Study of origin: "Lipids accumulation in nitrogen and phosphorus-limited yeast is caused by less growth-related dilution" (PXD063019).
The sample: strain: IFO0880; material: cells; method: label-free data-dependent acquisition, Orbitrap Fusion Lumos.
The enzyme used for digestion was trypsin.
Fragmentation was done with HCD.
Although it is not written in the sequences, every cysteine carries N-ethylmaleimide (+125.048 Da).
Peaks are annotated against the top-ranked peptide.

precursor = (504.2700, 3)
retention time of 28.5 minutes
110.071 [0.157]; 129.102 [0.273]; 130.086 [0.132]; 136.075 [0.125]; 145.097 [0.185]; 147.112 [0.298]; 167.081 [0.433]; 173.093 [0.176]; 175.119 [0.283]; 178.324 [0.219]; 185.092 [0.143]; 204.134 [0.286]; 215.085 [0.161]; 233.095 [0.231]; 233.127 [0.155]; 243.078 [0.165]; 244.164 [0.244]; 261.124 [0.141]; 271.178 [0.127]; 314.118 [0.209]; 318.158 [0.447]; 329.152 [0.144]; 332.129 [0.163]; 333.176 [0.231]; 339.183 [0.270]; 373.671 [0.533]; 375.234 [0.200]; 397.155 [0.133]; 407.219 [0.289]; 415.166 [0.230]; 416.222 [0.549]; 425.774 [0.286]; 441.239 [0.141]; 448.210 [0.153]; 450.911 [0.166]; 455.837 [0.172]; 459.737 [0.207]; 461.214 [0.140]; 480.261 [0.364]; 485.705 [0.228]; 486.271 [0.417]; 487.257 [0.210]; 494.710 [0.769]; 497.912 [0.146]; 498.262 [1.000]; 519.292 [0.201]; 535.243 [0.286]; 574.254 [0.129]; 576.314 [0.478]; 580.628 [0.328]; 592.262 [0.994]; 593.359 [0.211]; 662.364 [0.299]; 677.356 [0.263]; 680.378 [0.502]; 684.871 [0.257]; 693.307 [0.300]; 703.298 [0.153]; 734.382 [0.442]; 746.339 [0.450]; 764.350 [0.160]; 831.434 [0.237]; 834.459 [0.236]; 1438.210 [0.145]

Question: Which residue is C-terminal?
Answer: Residue: lysine (K).

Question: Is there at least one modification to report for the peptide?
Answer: No.

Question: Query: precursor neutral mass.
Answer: 1509.788 Da [(m/z − 1.00728) × 3].

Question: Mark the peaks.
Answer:
110.071 immonium H
129.102 y1-H2O
130.086 y1-NH3
147.112 y1
339.183 y6(2+)
407.219 y8-H2O(2+)
416.222 y8(2+)
459.737 y9(2+)
480.261 b5
498.262 precursor-H2O(3+)
519.292 y4
576.314 y5
662.364 b7-H2O
677.356 y6
680.378 b7
684.871 y13(2+)
734.382 y7
831.434 y8
834.459 b9

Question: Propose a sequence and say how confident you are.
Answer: AASHLISPGTGSERK [almost certain]

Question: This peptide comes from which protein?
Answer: FGENESH: predicted gene_2.592 protein (FGENESH: predicted gene_2.592, A0A0K3CA84, Rhodotorula toruloides), residues 112 to 126; the same sequence is also encoded elsewhere (other genes: 1).

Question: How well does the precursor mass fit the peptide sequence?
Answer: Computed m/z 504.2706, giving -1.2 ppm error.

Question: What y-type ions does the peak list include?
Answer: y1, y4, y5, y6, y7, y8, y9 and y13.